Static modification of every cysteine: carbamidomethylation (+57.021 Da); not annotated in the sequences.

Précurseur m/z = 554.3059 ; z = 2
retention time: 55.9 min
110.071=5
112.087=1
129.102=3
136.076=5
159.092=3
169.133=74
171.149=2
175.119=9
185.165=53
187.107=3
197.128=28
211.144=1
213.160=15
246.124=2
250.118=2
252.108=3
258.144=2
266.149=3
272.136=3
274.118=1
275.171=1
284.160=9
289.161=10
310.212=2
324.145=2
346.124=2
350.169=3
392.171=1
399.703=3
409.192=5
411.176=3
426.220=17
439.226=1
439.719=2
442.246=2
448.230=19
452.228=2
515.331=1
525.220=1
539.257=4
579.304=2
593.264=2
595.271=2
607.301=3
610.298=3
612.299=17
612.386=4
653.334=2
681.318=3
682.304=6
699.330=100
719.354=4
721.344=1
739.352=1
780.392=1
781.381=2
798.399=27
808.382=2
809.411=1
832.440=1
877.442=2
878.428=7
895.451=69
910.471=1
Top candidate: VLPVSWHNR - secure
Chemical formula: C51H78N16O12; Theoretical neutral mass: 1106.5985 Da; Bonds covered: 7 of 8; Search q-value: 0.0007; From protein: Lactadherin (Mfge8, P21956); Residues: 445-453; Protein's organism: Mus musculus; Measured neutral mass: 1106.597 Da; Residues whose order the peaks leave open: V1-L2
Assignments: 175.12 is y1+ | 289.16 is y2+ | 426.22 is y3+ | 612.30 is y4+ | 699.33 is y5+ | 350.17 is y5++ | 798.40 is y6+ | 399.70 is y6++ | 895.45 is y7+ | 448.23 is y7++ | 213.16 is b2+ | 310.21 is b3+ | 272.14 is y2-NH3+ | 409.19 is y3-NH3+ | 595.27 is y4-NH3+ | 681.32 is y5-H2O+ | 682.30 is y5-NH3+ | 780.39 is y6-H2O+ | 877.44 is y7-H2O+ | 878.43 is y7-NH3+ | 439.23 is y7-H2O++ | 439.72 is y7-NH3++ | 185.17 is a2+ | 169.13 is internal PV-CO | 187.11 is internal VS | 197.13 is internal PV | 211.14 is internal LP | 246.12 is internal SW-CO | 252.11 is internal HN | 266.15 is internal PVS-H2O | 274.12 is internal SW | 284.16 is internal PVS | 324.15 is internal WH | 411.18 is internal SWH | 525.22 is internal SWHN | 607.30 is internal PVSWH | 721.34 is internal PVSWHN | 110.07 is H immonium | 112.09 is R-NH3 immonium | 159.09 is W immonium

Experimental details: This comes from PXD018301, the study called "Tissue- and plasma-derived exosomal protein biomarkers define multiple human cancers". Species listed for the study: Homo sapiens and Mus musculus. Sample conditions: strain: Pan02 (pancreatic cancer cell line); material: exosomes from cell culture supernatant; extract: sequential ultracentrifugation, tryptic digest. Peptides were produced with trypsin as the protease. Peptide fragmentation: HCD.